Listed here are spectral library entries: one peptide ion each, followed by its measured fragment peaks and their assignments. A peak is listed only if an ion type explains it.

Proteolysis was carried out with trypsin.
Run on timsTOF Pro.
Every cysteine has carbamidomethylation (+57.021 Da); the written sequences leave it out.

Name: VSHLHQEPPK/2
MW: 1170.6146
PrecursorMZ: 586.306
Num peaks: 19
306.1517 300 b3-H2O
324.1603 154 b3
341.2133 999 y3
395.1592 151 internal-HQE
409.2475 195 a4
416.2019 266 b7(2+)
437.2518 210 b4
452.2498 157 y4-H2O
464.7268 211 b8(2+)
470.2486 201 y4
493.2710 199 y8(2+)
508.2479 312 internal-LHQE
577.7987 195 p-NH3(2+)
598.3035 196 y5
718.3613 195 y6-NH3
735.3624 509 y6
813.3878 198 b7-H2O
831.4003 717 b7
848.4595 444 y7
How sure: 98%

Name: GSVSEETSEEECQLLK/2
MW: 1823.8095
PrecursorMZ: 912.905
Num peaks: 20
313.1451 208 b4-H2O
331.1537 321 b4
346.1235 298 internal-SEE
442.1904 407 b5-H2O
571.2289 601 b6-H2O
589.2419 444 b6
661.3632 807 y5
672.2729 376 b7-H2O
690.2885 495 b7
747.8242 152 y12(2+)
759.2960 224 b8-H2O
790.4080 509 y6
791.3403 351 y13(2+)
903.9024 311 p-H2O(2+)
904.3984 999 p-NH3(2+)
919.4437 877 y7
1048.4832 441 y8
1135.5090 456 y9
1164.4412 187 b11
1236.5603 569 y10
How sure: 99%